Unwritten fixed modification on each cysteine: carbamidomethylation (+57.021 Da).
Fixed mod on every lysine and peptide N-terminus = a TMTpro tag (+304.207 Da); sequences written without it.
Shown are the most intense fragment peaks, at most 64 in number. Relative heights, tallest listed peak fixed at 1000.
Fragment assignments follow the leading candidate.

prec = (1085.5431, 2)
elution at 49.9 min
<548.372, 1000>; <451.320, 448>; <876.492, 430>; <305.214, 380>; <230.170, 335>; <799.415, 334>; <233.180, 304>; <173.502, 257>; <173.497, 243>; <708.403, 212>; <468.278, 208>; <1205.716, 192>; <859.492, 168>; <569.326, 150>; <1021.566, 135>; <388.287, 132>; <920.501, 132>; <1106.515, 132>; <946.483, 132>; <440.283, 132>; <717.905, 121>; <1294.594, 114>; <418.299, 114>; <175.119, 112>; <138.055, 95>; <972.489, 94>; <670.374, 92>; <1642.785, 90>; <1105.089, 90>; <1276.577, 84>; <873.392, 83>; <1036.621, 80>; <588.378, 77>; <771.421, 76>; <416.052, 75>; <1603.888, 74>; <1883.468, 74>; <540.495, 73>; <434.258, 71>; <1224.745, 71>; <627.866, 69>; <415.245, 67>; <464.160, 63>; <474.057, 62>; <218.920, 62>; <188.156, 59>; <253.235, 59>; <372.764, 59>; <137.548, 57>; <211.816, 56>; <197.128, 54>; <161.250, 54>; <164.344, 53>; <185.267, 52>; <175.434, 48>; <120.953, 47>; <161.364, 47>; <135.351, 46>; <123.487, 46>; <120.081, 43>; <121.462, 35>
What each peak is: 451.320 -> y1, 548.372 -> y2, 708.403 -> y3, 876.492 -> y5, 468.278 -> b1, 569.326 -> b2, 670.374 -> b3, 799.415 -> b4, 946.483 -> b5, 1106.515 -> b6, 1294.594 -> b8, 1276.577 -> b8-H2O, 440.283 -> a1, 771.421 -> a4, 120.081 -> imm(F), 305.214 -> tag ion
Suggested sequence: YTTEFCSTPACPK
Confidence: high
Not ruled out: none
Formula: C83[13C]14H150N18[15N]4O29S2
Calculated monoisotopic mass: 2169.0732 Da
Precursor mass error: -0.7 ppm
Measured neutral mass: 2169.072 Da
Order not shown by the fragments: S7-T8, P9-A10

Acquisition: The specimen is from Rattus norvegicus. Sample details: material: whole brain. The digest was prepared with trypsin. Note that the data were acquired on Orbitrap Fusion with HCD fragmentation.